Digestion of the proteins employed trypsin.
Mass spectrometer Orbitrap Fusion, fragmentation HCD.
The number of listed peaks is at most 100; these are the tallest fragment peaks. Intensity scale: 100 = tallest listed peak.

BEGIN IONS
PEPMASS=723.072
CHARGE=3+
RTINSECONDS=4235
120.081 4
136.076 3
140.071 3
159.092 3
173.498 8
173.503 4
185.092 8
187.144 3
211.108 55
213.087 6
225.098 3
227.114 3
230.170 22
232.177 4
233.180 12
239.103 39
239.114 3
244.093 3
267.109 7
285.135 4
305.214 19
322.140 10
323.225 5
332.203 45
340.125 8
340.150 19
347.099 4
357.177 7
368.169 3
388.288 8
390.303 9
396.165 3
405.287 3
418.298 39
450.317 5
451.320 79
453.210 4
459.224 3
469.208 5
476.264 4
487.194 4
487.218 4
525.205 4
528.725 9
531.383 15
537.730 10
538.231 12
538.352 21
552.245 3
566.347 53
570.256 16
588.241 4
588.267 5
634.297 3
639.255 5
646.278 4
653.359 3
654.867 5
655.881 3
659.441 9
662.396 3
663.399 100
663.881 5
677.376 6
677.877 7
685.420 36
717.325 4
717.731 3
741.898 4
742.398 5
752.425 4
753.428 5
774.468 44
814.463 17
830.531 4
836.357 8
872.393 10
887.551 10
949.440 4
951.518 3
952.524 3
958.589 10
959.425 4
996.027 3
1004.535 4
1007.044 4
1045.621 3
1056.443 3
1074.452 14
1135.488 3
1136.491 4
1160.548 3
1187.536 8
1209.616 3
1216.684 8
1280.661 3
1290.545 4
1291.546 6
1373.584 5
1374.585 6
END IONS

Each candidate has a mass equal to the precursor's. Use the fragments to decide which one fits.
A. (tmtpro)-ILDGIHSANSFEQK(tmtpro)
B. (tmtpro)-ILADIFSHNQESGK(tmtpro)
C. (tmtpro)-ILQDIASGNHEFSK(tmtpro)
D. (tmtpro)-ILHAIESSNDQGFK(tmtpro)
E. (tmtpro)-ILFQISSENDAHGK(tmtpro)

Answer: C, (tmtpro)-ILQDIASGNHEFSK(tmtpro). b and y ion matches: 3 for A, 4 for B, 18 for C, 3 for D and 3 for E.

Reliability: very high
Fragment matches: 120.081 is F immonium; 305.214 is intact tag; 357.177 is int LQD; 390.303 is a_1; 396.165 is int SGNH; 418.298 is b_1; 451.320 is y_1; 476.264 is y_5^2+; 531.383 is b_2; 538.352 is y_2; 659.441 is b_3; 677.376 is b_10^2+; 677.877 is b_10^2+ iso1; 685.420 is y_3; 741.898 is b_11^2+; 742.398 is b_11^2+ iso1; 774.468 is b_4; 814.463 is y_4; 887.551 is b_5; 951.518 is y_5; 952.524 is y_5 iso1; 958.589 is b_6; 1045.621 is b_7; 1209.616 is y_8; 1216.684 is b_9; 1280.661 is y_9